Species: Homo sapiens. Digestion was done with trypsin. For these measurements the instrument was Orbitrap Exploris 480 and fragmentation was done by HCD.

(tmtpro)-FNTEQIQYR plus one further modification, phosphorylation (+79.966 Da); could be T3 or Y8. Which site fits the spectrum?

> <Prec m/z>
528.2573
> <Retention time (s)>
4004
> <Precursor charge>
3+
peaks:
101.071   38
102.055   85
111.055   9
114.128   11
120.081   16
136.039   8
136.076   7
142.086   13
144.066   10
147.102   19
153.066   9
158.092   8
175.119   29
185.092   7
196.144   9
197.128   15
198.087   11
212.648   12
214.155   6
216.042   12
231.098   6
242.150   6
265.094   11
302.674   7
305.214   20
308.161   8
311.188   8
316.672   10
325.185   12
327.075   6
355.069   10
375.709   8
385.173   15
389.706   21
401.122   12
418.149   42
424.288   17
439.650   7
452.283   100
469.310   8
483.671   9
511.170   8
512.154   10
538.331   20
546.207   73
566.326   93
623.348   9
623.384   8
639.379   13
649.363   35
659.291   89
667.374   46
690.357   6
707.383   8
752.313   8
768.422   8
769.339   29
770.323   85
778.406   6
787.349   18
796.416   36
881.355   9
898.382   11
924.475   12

Site: Y8. Peptide: (tmtpro)-FNTEQIQY(ph)R. Y8 fits y3 at 546.207, y4 at 659.291 and b3 at 667.374; the alternative, T3, fails to.

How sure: almost certain
Peak identities:
mz,ion
452.283,b1
566.326,b2
659.291,y4
770.323,y5-NH3
102.055,imm E
546.207,y3
667.374,b3
418.149,y2
101.071,imm Q
796.416,b4
649.363,b3-H2O
175.119,y1
538.331,a2
305.214,tag ion
787.349,y5
424.288,a1
120.081,imm F
639.379,a3
924.475,b5
216.042,imm Y(ph)
401.122,y2-NH3
265.094,y3-NH3^2+
898.382,y6-H2O
158.092,y1-NH3
768.422,a4
136.076,imm Y
242.150,internal QI
778.406,b4-H2O
231.098,internal TE
214.155,internal QI-CO